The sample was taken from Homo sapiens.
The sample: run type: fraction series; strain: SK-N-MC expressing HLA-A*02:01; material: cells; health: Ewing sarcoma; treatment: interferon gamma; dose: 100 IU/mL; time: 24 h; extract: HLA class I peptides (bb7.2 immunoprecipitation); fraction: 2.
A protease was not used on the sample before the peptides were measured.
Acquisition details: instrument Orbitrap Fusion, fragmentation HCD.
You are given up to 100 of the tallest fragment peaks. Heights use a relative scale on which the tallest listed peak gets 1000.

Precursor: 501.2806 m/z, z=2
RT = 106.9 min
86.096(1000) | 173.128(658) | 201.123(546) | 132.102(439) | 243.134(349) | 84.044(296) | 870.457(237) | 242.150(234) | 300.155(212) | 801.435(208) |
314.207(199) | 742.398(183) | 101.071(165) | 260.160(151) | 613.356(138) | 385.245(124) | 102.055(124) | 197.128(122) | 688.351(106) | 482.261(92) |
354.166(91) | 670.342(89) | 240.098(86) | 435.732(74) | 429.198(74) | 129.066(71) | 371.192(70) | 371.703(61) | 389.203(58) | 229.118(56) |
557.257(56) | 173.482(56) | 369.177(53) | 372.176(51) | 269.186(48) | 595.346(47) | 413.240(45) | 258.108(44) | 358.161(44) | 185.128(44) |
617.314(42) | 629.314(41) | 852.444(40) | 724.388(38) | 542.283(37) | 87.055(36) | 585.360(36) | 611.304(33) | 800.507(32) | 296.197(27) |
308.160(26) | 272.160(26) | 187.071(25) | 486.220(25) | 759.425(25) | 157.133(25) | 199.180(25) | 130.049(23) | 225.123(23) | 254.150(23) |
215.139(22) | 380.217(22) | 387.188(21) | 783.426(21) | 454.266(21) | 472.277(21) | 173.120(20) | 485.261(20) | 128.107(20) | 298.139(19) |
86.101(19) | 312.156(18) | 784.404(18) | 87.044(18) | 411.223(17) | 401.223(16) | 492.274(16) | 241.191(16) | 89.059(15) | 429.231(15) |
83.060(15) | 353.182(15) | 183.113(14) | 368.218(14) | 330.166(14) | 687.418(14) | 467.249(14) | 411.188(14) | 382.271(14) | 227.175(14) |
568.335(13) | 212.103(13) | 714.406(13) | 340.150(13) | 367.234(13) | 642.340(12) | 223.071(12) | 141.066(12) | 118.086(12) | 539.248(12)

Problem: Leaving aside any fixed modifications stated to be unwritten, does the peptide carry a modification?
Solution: No, none.

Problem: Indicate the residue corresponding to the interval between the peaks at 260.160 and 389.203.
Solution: The two peaks differ by 129.043; this matches glutamate (E), residue mass 129.043.

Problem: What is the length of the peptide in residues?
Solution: The peptide is 9 residues long.

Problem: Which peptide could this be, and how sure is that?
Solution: SLIADLEQL - 99%

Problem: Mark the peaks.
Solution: 84.044 Imm-E-H2O | 86.096 Imm-L/I | 101.071 Imm-Q | 102.055 Imm-E | 132.102 y1 | 157.133 internal IA-CO | 173.128 a2 | 183.113 b2-H2O | 185.128 internal IA | 187.071 internal AD | 199.180 internal LI-CO | 201.123 b2 | 227.175 internal LI | 229.118 internal DL | 240.098 internal EQ-H2O | 242.150 y2-H2O | 243.134 y2-NH3 | 258.108 internal EQ | 260.160 y2 | 296.197 b3-H2O | 300.155 internal IAD | 314.207 b3 | 340.150 internal DLE-H2O | 358.161 internal DLE | 367.234 b4-H2O | 371.192 y3-H2O | 372.176 y3-NH3 | 385.245 b4 | 389.203 y3 | 413.240 internal LIAD | 429.198 internal ADLE | 482.261 b5-H2O | 485.261 y4-NH3 | 486.220 internal DLEQ | 492.274 precursor-H2O 2+ | 585.360 a6 | 595.346 b6-H2O | 613.356 b6 | 617.314 y5 | 670.342 y6-H2O | 688.351 y6 | 714.406 a7 | 724.388 b7-H2O | 742.398 b7 | 783.426 y7-H2O | 784.404 y7-NH3 | 801.435 y7 | 852.444 b8-H2O | 870.457 b8